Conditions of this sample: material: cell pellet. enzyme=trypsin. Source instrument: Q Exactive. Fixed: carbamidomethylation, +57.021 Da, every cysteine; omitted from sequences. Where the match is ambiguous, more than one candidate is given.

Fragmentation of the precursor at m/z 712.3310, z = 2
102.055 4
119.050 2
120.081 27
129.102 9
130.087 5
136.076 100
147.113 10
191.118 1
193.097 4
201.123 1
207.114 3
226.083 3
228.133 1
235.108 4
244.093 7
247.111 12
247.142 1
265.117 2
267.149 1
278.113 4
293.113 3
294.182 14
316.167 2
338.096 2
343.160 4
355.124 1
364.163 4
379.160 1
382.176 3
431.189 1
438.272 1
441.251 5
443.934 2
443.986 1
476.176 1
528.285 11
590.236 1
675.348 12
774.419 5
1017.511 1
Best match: GGYENEVFSFFK
Confidence: 0.99
Molecular formula: C68H90N14O20
Monoisotopic mass: 1422.6456 Da
Backbone bonds with an ion: 8 of 11
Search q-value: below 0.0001
Order not fixed by the main ion series: G1-Y3, N5-E6
Ions assigned:
- y1, 147.113
- y2, 294.182
- y3, 441.251
- y4, 528.285
- y5, 675.348
- y6, 774.419
- y8, 1017.511
- b3, 278.113
- y1-H2O, 129.102
- y1-NH3, 130.087
- internal-FS-CO, 207.114
- internal-EN-H2O, 226.083
- internal-FS, 235.108
- internal-EN, 244.093
- internal-YE-CO, 265.117
- internal-YE, 293.113
- internal-NEV, 343.160
- internal-FSF-H2O, 364.163
- internal-FSF, 382.176
- immonium E, 102.055
- immonium F, 120.081
- immonium Y, 136.076